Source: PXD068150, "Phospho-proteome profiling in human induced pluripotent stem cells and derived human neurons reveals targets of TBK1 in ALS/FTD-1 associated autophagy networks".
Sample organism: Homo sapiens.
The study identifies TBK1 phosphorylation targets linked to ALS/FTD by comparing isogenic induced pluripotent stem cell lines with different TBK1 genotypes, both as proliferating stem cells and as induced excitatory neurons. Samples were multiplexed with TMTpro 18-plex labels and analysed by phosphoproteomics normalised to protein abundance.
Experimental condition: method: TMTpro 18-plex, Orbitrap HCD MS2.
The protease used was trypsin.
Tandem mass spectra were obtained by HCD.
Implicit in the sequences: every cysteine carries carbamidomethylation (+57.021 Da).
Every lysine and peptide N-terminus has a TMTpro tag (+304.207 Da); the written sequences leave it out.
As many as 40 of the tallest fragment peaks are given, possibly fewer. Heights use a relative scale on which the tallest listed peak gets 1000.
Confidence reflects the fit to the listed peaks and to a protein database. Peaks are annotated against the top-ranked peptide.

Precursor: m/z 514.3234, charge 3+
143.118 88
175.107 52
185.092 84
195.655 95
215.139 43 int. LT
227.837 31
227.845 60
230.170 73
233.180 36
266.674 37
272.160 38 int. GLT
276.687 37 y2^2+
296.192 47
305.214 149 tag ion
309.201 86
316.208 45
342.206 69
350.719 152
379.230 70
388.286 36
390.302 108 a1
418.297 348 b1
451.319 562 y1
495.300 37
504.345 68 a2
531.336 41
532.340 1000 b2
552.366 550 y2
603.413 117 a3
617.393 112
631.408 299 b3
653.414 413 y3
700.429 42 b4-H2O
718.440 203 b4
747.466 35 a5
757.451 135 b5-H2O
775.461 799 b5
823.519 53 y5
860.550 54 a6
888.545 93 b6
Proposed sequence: INVSGLTTK
Posterior probability: 99%
Modified residues: only the fixed ones | Formula: C56[13C]14H123N13[15N]4O20 | Monoisotopic mass: 1539.9481 Da | Share of listed intensity explained: 80% | Protein: Aspartate aminotransferase, cytoplasmic (GOT1, P17174) | Position in protein: 388-396 | Taxon: Homo sapiens